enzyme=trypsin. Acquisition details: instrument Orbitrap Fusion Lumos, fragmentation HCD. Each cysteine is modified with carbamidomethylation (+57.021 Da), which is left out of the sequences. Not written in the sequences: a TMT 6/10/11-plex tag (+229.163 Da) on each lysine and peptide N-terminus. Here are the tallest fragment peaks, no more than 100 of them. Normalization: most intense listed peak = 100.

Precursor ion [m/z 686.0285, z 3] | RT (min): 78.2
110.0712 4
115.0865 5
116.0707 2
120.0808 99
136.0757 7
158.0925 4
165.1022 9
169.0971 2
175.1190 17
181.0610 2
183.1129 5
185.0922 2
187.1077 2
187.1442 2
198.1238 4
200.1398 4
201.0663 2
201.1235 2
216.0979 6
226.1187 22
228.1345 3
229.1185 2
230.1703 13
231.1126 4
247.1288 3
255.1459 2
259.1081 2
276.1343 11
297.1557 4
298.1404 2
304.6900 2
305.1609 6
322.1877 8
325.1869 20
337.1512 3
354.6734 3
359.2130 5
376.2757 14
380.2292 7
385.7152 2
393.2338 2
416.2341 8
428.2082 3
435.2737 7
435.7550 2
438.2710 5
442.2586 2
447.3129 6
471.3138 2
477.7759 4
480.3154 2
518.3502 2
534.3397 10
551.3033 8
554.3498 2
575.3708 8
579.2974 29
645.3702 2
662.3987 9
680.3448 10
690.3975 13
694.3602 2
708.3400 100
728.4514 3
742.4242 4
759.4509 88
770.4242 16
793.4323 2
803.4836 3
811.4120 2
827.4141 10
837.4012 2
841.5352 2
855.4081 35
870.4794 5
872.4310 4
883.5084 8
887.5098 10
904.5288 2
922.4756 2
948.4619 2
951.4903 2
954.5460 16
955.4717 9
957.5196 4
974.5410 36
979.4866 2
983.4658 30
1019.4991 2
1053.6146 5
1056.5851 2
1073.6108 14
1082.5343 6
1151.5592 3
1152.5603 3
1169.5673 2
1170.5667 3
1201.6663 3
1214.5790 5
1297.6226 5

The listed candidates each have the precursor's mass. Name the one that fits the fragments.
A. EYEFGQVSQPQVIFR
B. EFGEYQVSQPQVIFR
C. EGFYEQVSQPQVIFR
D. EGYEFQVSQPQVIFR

Answer: D, EGYEFQVSQPQVIFR. Ion matches (b and y): 17 for A, 17 for B, 18 for C and 20 for D.

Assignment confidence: almost certain, 99%
Marked peaks: b4 at 708.3400 | imm F at 120.0808 | y6 at 759.4509 | y8 at 974.5410 | b5 at 855.4081 | b6 at 983.4658 | b3 at 579.2974 | QP internal at 226.1187 | PQV internal at 325.1869 | y1 at 175.1190 | y9 at 1073.6108 | tag ion at 230.1703 | FQ internal at 276.1343 | y4 at 534.3397 | a5 at 827.4141 | a4 at 680.3448 | y7 at 887.5098 | a6 at 955.4717 | y5 at 662.3987 | y2 at 322.1877 | b2 at 416.2341 | a3 at 551.3033 | imm Y at 136.0757 | y6(2+) at 380.2292 | y3 at 435.2737 | y2-NH3 at 305.1609 | SQ internal at 216.0979 | b7 at 1082.5343 | b9 at 1297.6226 | PQVI internal at 438.2710 | y7-NH3 at 870.4794 | b1 at 359.2130 | y8-NH3 at 957.5196 | QV-CO internal at 200.1398 | QP-CO internal at 198.1238 | y6-NH3 at 742.4242 | y1-NH3 at 158.0925 | QV internal at 228.1345 | b8-H2O M+1 at 1152.5603 | y10 at 1201.6663 | b8 M+1 at 1170.5667 | b8-H2O at 1151.5592 | b8 at 1169.5673 | y9-NH3 at 1056.5851 | VS internal at 187.1077 | y5-NH3 at 645.3702 | b5-H2O at 837.4012 | VS-H2O internal at 169.0971